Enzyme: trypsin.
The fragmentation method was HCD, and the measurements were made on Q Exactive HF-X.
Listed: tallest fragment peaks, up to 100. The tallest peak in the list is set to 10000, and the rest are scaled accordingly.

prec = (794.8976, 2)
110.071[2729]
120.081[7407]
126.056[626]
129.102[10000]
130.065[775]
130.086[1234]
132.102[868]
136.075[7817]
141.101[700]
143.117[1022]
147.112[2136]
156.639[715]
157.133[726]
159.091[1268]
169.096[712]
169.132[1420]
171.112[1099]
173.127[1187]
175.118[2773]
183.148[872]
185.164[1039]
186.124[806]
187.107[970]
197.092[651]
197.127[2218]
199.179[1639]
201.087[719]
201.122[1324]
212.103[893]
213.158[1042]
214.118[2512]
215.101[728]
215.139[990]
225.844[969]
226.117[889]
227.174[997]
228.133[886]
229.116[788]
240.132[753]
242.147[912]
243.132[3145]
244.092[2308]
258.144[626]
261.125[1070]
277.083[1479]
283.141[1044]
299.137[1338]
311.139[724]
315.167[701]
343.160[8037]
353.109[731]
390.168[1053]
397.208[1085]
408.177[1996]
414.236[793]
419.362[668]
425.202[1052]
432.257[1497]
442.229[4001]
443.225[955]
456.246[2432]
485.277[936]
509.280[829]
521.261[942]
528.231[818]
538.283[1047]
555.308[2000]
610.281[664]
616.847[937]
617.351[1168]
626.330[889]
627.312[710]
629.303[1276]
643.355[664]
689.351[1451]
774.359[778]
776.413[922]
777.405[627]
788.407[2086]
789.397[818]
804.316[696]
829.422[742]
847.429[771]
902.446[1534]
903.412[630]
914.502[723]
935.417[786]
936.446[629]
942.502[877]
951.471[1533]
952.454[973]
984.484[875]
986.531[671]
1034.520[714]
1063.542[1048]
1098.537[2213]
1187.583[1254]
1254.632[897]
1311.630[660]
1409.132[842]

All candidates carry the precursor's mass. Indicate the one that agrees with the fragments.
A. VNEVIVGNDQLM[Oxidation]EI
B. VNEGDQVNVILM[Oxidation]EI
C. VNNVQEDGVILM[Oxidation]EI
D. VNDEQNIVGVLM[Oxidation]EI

Option A. A count of matched b and y ions gives 8 for A, 5 for B, 5 for C and 5 for D.

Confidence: near certain
Explained peaks: y1 at 132.102 | a2 at 186.124 | b2-17 at 197.092 | b2 at 214.118 | y2-18 at 243.132 | a3 at 315.167 | b3 at 343.160 | y3-18 at 390.168 | y3 at 408.177 | a4 at 414.236 | b4-17 at 425.202 | b4 at 442.229 | int(NEVI) at 456.246 | y4 at 521.261 | b5-17 at 538.283 | b5 at 555.308 | y8 at 935.417 | b12-17 at 1311.630